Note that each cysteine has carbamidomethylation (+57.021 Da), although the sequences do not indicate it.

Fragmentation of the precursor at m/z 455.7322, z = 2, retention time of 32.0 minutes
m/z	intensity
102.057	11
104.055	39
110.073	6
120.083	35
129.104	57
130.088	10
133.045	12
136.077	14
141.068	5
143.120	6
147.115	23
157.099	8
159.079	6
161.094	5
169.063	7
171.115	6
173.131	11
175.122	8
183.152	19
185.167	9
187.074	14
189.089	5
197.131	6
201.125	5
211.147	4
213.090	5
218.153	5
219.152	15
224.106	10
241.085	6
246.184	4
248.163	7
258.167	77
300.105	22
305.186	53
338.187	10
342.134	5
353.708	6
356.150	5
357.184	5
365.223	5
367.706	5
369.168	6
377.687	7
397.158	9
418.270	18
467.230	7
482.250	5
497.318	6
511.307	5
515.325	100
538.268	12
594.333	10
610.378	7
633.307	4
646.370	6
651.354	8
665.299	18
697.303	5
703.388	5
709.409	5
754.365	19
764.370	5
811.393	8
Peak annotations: 147.115 is y1, 218.153 is y2, 365.223 is y3, 594.333 is y6, 754.365 is y7, 377.687 is y7(2+), 157.099 is b2, 130.088 is y1-NH3, 201.125 is y2-NH3, 129.104 is a2, 120.083 is F immonium, 133.045 is C(cam) immonium
Assignment: GVCGTAFAK (almost certain, 99%)
Explained intensity: 23% | Bond coverage: 5 of 8 | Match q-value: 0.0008 | Order taken from the database: G1-V2, G4-A6

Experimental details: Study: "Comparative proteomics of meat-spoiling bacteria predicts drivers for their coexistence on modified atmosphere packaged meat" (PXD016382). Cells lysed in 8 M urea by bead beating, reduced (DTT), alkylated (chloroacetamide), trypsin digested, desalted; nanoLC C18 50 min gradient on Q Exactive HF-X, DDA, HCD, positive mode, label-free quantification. Sample details: material: bacterial cells; medium: meat simulation medium; time: exponential growth phase. Enzyme used for proteolysis: trypsin. MS2 spectra: HCD, acquired on Q Exactive HF-X.